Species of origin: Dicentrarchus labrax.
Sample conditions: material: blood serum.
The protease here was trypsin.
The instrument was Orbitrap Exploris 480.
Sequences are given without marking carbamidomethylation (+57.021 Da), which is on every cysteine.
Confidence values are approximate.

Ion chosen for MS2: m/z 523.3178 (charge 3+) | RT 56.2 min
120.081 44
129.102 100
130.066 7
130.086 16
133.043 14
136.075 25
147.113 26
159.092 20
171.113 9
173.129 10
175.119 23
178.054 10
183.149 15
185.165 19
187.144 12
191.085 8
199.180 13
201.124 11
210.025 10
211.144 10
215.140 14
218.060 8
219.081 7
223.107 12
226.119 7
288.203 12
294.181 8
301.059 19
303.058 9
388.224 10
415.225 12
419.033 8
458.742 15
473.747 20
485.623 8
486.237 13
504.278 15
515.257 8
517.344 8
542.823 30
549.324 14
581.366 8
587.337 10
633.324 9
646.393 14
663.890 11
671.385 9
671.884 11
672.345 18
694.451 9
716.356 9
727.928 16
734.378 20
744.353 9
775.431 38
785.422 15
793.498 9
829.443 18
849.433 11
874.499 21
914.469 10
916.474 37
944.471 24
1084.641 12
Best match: VK[Methyl]LEPIVEELRTK (50%); alternatively VKLE[Methyl]PIVEELRTK (35%)
Positional isomers that this scan does not fully resolve.
Taxon: Dicentrarchus labrax
Ion assignments (top candidate):
120.081 44 unassigned
129.102 100 y(1)-H2O
130.066 7 unassigned
130.086 16 y(1)-NH3
133.043 14 unassigned
136.075 25 unassigned
147.113 26 y(1)
159.092 20 unassigned
171.113 9 unassigned
173.129 10 unassigned
175.119 23 unassigned
178.054 10 unassigned
183.149 15 unassigned
185.165 19 unassigned
187.144 12 unassigned
191.085 8 unassigned
199.180 13 unassigned
201.124 11 unassigned
210.025 10 unassigned
211.144 10 unassigned
215.140 14 unassigned
218.060 8 unassigned
219.081 7 unassigned
223.107 12 unassigned
226.119 7 unassigned
288.203 12 unassigned
294.181 8 unassigned
301.059 19 unassigned
303.058 9 unassigned
388.224 10 y(6)++
415.225 12 unassigned
419.033 8 unassigned
458.742 15 unassigned
473.747 20 unassigned
485.623 8 unassigned
486.237 13 unassigned
504.278 15 unassigned
515.257 8 unassigned
517.344 8 y(4)
542.823 30 y(9)++
549.324 14 unassigned
581.366 8 b(5)
587.337 10 unassigned
633.324 9 unassigned
646.393 14 y(5)
663.890 11 y(11)++
671.385 9 unassigned
671.884 11 unassigned
672.345 18 unassigned
694.451 9 b(6)
716.356 9 unassigned
727.928 16 unassigned
734.378 20 unassigned
744.353 9 unassigned
775.431 38 y(6)
785.422 15 unassigned
793.498 9 unassigned
829.443 18 unassigned
849.433 11 unassigned
874.499 21 y(7)
914.469 10 unassigned
916.474 37 unassigned
944.471 24 unassigned
1084.641 12 y(9)